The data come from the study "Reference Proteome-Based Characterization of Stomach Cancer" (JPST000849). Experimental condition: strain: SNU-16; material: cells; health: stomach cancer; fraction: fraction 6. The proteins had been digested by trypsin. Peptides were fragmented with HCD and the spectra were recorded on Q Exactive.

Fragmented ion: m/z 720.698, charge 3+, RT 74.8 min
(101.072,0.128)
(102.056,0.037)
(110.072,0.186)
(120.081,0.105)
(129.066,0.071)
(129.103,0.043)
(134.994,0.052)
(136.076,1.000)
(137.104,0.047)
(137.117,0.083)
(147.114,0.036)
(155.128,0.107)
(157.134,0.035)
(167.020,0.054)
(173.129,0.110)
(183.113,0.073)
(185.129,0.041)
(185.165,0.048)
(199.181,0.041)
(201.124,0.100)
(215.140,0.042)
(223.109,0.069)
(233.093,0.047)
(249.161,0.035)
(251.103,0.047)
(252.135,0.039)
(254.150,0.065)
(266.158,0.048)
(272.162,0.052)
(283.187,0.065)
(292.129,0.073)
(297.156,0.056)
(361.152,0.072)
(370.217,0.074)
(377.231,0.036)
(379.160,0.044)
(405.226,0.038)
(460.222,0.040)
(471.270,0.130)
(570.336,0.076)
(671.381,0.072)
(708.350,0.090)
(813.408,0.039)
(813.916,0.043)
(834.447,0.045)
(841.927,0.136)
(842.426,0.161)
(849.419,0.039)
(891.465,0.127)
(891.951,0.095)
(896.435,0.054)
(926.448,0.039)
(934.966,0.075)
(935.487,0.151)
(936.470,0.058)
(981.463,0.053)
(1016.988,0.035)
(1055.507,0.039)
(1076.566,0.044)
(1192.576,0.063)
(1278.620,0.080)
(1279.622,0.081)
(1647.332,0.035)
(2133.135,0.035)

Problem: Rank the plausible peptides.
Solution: GAYSVGPLHSDLEYTVTSQK[+8.0142], almost certain

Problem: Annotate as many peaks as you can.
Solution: 136.076 (immonium Y), 110.072 (immonium H), 842.426 (y15^2 13C), 841.927 (y15^2), 471.270 (y4), 101.072 (a2), 891.465 (y16^2), 173.129 (int. TV-CO), 155.128 (y1), 201.124 (int. TV), 708.350 (y12^2), 137.117 (y1-H2O), 1279.622 (y11 13C), 1278.620 (y11), 570.336 (y5), 934.966 (y17^2), 370.217 (y3), 292.129 (b3), 183.113 (int. TV-H2O), 671.381 (y6), 361.152 (b4-H2O), 129.066 (b2), 223.109 (int. YS-CO), 254.150 (int. VGP), 283.187 (y2), 266.158 (y2-NH3), 251.103 (int. YS), 233.093 (int. YS-H2O), 834.447 (y7), 1076.566 (y9), 379.160 (b4), 813.916 (y14^2 13C), 460.222 (b5-H2O), 926.448 (y17-NH3^2), 813.408 (y14^2), 405.226 (int. GPLH), 102.056 (immonium E)

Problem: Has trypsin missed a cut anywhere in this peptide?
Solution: No missed cleavages.

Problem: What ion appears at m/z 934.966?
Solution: What appears at m/z 934.966 is y17^2, namely the last 17 residues (SVGPLHSDLEYTVTSQK), charge 2+.

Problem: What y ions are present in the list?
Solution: y1, y2, y3, y4, y5, y6, y7, y9, y11, y12, y14, y15, y16 and y17.